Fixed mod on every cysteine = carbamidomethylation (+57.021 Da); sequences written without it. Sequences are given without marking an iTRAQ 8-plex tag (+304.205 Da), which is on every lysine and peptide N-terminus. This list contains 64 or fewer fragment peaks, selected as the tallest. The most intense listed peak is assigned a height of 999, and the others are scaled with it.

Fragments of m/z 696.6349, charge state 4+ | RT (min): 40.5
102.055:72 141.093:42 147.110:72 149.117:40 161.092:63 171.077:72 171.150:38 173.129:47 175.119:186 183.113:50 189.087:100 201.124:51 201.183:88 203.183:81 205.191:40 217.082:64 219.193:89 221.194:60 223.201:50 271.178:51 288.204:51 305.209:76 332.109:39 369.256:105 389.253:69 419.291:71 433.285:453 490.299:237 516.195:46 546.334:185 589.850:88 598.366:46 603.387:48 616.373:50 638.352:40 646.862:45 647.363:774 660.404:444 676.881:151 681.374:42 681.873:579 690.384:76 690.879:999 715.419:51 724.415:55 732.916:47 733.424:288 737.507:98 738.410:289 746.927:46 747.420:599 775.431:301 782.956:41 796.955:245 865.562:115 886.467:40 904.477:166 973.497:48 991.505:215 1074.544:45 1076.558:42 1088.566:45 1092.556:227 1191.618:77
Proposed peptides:
1. KQPESDSLVVTSEDGITTIR [99%]
Calculated mass: 2782.5174 Da | Backbone bonds with an ion: 18 of 19 | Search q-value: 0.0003 | Measured neutral mass: 2782.510 Da | Residues whose order the peaks leave open: P3-E4
Peak annotations:
690.879: b7^2
647.363: b6^2
747.420: b8^2
681.873: b7-H2O^2
433.285: b2^2
660.404: y6
775.431: y7
738.410: b8-H2O^2
796.955: b9^2
490.299: y4
1092.556: y10
991.505: y9
175.119: y1
546.334: b4^2
904.477: y8
865.562: b2
369.256: b1^2
189.087: int TS
737.507: b1
589.850: b5^2
1191.618: y11
305.209: intact tag
171.077: int TS-H2O
102.055: Imm-E
389.253: y3
217.082: int ES
161.092: int TS-CO
288.204: y2
201.124: int SL
271.178: y2-NH3
183.113: int SL-H2O
973.497: y9-H2O
603.387: y5
173.129: int SL-CO
516.195: int PESDS
1074.544: y10-H2O
886.467: y8-H2O
638.352: b6-H2O^2
332.109: int ESD

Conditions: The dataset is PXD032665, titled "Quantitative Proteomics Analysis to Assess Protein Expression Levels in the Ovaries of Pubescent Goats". Organism(s): Capra hircus. Experimental condition: strain: Anhui white goat; material: ovary; itraq mix: prepubertal and pubertal ovaries. Protease: trypsin. Which instrument? Q Exactive HF.